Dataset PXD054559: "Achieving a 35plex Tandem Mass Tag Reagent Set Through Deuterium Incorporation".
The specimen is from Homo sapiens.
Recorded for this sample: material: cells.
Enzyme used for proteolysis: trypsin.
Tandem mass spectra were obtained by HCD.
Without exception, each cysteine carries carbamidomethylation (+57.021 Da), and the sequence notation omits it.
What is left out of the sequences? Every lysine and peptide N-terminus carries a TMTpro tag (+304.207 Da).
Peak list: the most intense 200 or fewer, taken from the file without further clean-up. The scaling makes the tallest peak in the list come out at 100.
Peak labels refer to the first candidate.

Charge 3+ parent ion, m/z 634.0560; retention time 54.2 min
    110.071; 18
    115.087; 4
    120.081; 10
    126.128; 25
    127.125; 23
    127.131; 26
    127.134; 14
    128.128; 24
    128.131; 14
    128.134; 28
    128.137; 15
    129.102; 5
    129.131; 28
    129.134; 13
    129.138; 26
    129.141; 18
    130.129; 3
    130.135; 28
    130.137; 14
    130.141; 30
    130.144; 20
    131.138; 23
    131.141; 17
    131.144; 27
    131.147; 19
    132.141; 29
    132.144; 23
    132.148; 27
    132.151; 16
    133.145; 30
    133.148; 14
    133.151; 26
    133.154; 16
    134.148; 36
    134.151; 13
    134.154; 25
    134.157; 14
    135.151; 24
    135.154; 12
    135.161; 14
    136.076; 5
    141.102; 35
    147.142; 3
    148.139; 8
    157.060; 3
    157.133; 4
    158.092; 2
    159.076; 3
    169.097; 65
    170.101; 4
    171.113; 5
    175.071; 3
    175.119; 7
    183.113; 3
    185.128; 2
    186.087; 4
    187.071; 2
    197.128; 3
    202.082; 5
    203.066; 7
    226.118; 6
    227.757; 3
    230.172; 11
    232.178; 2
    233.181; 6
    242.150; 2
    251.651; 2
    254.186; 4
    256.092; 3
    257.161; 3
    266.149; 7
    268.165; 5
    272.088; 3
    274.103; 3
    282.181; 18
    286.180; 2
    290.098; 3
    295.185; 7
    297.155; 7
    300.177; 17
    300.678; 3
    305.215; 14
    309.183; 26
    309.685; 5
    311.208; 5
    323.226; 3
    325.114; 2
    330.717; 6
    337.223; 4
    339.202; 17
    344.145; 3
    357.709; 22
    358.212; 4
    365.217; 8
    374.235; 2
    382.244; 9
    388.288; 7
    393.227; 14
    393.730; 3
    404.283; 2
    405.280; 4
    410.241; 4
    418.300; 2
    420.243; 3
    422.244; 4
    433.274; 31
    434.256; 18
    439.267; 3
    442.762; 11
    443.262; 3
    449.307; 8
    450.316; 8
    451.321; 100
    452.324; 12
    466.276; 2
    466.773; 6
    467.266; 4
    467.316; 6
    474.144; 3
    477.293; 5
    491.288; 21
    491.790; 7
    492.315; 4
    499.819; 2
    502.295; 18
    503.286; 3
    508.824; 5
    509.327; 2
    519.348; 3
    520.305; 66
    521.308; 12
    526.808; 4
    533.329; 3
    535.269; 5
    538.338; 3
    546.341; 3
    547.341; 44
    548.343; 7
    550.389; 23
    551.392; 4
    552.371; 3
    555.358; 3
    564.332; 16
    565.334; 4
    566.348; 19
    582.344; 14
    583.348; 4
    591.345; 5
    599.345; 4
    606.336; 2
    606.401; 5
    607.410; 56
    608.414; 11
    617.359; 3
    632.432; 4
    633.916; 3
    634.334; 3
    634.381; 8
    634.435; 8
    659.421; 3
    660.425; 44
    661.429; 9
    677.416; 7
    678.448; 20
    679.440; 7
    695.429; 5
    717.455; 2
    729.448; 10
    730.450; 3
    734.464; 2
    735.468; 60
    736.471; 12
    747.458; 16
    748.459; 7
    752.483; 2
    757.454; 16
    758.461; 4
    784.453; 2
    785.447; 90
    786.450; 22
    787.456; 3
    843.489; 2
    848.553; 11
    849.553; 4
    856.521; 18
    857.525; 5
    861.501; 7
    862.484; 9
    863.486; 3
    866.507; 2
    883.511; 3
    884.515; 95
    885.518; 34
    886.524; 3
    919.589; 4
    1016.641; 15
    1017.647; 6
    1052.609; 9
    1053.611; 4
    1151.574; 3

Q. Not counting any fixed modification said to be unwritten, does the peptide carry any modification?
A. None.

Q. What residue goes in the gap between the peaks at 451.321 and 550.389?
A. Here the gap is 99.068, a match for valine (V) with its residue mass of 99.068.

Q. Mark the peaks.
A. 451.32 = y1 +K; 550.39 = y2 +V; 607.41 = y3 +G; 678.45 = y4 +A; 735.47 = y5 +G; 848.55 = y6 +L; 919.59 = y7 +A; 1016.64 = y8 +P; 508.82 = y8^2; 433.27 = b1 +Q; 520.31 = b2 +S; 617.36 = b3 +P; 785.45 = b5 +PA; 884.52 = b6 +V; 1052.61 = b8 +PA; 502.30 = b2-H2O; 599.35 = b3-H2O; 866.51 = b6-H2O; 405.28 = a1; 492.32 = a2; 757.45 = a5; 856.52 = a6; 141.10 = PA-CO internal; 157.13 = AL-CO internal; 169.10 = PA internal; 171.11 = AV internal; 185.13 = AL internal; 186.09 = GAG internal; 197.13 = VP internal; 242.15 = ALG internal; 266.15 = PPA internal; 268.17 = PAV internal; 282.18 = PAL internal; 339.20 = AVPA internal; 365.22 = PPAV internal; 410.24 = PALGA internal; 305.22 = tag ion; 126.13 = reporter; 127.13 = reporter; 127.13 = reporter; 127.13 = reporter; 128.13 = reporter; 128.13 = reporter; 128.13 = reporter; 128.14 = reporter; 129.13 = reporter; 129.13 = reporter; 129.14 = reporter; 129.14 = reporter; 130.13 = reporter; 130.14 = reporter; 130.14 = reporter; 130.14 = reporter; 130.14 = reporter; 131.14 = reporter; 131.14 = reporter; 131.14 = reporter; 131.15 = reporter; 132.14 = reporter; 132.14 = reporter; 132.15 = reporter; 132.15 = reporter; 133.15 = reporter; 133.15 = reporter; 133.15 = reporter; 133.15 = reporter; 134.15 = reporter; 134.15 = reporter; 134.15 = reporter; 134.16 = reporter; 135.15 = reporter; 135.15 = reporter; 135.16 = reporter; 170.10 = PA internal isotope; 452.32 = y1 isotope; 509.33 = y8^2 isotope; 521.31 = b2 isotope; 551.39 = y2 isotope; 608.41 = y3 isotope; 736.47 = y5 isotope; 758.46 = a5 isotope; 786.45 = b5 isotope; 787.46 = b5 2nd isotope; 849.55 = y6 isotope; 857.53 = a6 isotope; 885.52 = b6 isotope; 886.52 = b6 2nd isotope; 1017.65 = y8 isotope; 1053.61 = b8 isotope

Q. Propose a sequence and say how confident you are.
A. QSPPAVPALGAGVK
ID confidence: very strong, 99%
Also possible: none

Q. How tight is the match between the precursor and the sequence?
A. theoretical_mz=634.0552; error=+1.2 ppm.